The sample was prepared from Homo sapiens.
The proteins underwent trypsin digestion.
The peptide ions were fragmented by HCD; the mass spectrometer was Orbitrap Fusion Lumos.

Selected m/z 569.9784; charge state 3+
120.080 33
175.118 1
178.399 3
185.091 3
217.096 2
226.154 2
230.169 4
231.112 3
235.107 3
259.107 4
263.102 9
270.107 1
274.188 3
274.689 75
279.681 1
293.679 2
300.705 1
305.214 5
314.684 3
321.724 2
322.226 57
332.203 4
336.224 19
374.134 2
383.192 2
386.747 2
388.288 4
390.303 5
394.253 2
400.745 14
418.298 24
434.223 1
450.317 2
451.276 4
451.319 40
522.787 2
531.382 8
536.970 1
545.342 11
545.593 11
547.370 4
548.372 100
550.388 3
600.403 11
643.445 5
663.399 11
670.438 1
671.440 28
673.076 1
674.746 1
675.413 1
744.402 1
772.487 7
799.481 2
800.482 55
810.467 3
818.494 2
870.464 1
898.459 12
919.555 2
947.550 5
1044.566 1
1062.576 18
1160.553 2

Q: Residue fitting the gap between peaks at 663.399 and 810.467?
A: The peaks are 147.068 apart, matching phenylalanine (F) with residue mass 147.068.

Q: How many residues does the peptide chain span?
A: The peptide has 9 residues.

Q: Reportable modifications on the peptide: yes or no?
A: Yes, modified as follows: a TMTpro tag on the N-terminus, phosphorylation on S3 and a TMTpro tag on K9.

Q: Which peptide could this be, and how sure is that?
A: (+304.21)-ILS(+79.97)AEFDPK(+304.21)
Match confidence: very high, 99%
Competing matches: none close

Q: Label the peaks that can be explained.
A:
- imm. F, 120.080
- internal FD-CO, 235.107
- internal FD, 263.102
- y2++, 274.689
- tag ion, 305.214
- y3++, 332.203
- a1, 390.303
- b1, 418.298
- y1, 451.319
- b2, 531.382
- y2, 548.372
- b3-H3PO4, 600.403
- y3, 663.399
- b4-H3PO4, 671.440
- b5-H3PO4, 800.482
- y4, 810.467
- a5, 870.464
- b5, 898.459
- b6-H3PO4, 947.550
- b7-H3PO4, 1062.576
- b7, 1160.553